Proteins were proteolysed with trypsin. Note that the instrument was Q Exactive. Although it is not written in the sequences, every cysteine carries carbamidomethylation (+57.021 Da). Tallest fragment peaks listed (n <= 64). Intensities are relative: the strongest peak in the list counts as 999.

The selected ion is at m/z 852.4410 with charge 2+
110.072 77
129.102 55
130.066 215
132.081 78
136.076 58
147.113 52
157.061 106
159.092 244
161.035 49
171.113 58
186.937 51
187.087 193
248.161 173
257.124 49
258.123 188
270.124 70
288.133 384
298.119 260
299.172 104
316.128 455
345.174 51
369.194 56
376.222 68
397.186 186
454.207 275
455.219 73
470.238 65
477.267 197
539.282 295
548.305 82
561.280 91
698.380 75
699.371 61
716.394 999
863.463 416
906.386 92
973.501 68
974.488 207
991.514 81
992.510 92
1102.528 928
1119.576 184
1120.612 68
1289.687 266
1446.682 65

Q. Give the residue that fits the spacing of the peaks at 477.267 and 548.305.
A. That is a gap of 71.038, so it matches alanine (A) (residue mass 71.037).

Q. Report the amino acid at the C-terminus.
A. Lysine [K].

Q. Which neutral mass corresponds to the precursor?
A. Taking the proton mass 1.00728 off the m/z and then multiplying by 2 gives 1702.867 Da.

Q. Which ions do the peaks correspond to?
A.
  716.394 y7
  316.128 b2
  863.463 y8
  288.133 a2
  454.207 b4-H2O
  1289.687 y12
  298.119 b2-H2O
  159.092 imm. W
  974.488 y9-NH3
  477.267 y4
  397.186 b3-H2O
  1119.576 y10
  248.161 y2
  299.172 int GLQ
  992.510 y9 isotope
  548.305 y5
  991.514 y9
  698.380 y7-H2O
  973.501 y9-H2O
  376.222 y3
  699.371 y7-NH3
  171.113 int GL
  129.102 y1-H2O
  147.113 y1
  257.124 int QQ

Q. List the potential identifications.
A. EWVGLQQFPAATQTK
ID confidence: very high

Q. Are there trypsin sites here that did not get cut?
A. No, none.

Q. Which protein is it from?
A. Translocase of chloroplast (SHCRBa_230_N09_R_230, A0A059Q197, Saccharum hybrid), residues 8 to 22.